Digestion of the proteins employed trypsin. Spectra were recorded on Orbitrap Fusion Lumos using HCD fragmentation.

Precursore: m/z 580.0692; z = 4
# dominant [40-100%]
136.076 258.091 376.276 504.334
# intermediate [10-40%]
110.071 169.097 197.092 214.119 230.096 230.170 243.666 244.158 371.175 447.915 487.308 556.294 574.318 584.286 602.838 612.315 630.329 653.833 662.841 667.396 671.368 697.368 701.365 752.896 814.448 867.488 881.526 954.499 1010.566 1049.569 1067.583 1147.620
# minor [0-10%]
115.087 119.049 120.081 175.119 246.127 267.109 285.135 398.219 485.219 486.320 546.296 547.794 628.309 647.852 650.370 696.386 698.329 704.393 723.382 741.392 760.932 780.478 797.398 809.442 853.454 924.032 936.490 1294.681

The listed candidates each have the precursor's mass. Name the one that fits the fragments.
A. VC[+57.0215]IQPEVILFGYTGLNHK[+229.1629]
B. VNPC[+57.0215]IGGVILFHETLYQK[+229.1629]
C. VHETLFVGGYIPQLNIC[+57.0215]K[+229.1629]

Best fit: B

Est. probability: 0.99
Assignments: 376.28 is y1; 504.33 is y2; 667.40 is y3; 780.48 is y4; 881.53 is y5; 1010.57 is y6; 1147.62 is y7; 574.32 is y7²⁺; 1294.68 is y8; 647.85 is y8²⁺; 704.39 is y9²⁺; 760.93 is y10²⁺; 867.49 is y13²⁺; 924.03 is y14²⁺; 214.12 is b2; 584.29 is b5; 698.33 is b7; 797.40 is b8; 486.32 is y2-H2O; 487.31 is y2-NH3; 244.16 is y2-NH3²⁺; 650.37 is y3-NH3; 197.09 is b2-NH3; 230.10 is internal-PC[+57.0215]-CO; 258.09 is internal-PC[+57.0215]; 267.11 is internal-HE; 285.14 is internal-FH; 371.18 is internal-PC[+57.0215]I; 398.22 is internal-LFH; 485.22 is internal-NPC[+57.0215]I; 110.07 is imm(H); 120.08 is imm(F); 136.08 is imm(Y); 230.17 is whole tag